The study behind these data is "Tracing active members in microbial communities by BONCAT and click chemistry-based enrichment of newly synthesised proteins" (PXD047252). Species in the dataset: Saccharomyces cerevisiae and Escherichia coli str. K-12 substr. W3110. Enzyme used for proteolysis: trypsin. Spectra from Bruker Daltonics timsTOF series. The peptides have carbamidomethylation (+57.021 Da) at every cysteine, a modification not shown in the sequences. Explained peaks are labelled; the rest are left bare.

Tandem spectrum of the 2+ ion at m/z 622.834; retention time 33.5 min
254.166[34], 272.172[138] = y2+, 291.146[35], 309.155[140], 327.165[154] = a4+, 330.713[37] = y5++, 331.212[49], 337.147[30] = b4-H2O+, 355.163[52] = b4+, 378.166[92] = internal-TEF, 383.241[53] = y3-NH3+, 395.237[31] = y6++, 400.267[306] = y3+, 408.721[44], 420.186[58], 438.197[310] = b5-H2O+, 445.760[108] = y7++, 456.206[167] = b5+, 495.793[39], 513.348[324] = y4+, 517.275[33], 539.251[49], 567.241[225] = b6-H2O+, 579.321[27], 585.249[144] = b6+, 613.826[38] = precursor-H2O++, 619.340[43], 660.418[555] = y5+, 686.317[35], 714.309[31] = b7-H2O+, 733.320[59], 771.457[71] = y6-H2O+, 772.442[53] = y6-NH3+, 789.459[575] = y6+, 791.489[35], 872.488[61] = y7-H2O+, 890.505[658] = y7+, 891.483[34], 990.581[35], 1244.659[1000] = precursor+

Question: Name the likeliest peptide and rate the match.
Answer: (pyro)-QGSVTEFLKPR
ID confidence: 0.99

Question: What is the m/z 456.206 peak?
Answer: Identity of m/z 456.206: b5+ - the first 5 residues (QGSVT), charge 1+.

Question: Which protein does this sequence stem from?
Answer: DNA-directed RNA polymerase subunit alpha (rpoA, P0A7Z6, Escherichia coli), residues 2 to 12.

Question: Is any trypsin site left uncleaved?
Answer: It has none.

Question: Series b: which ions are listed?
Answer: b4, b5 and b6.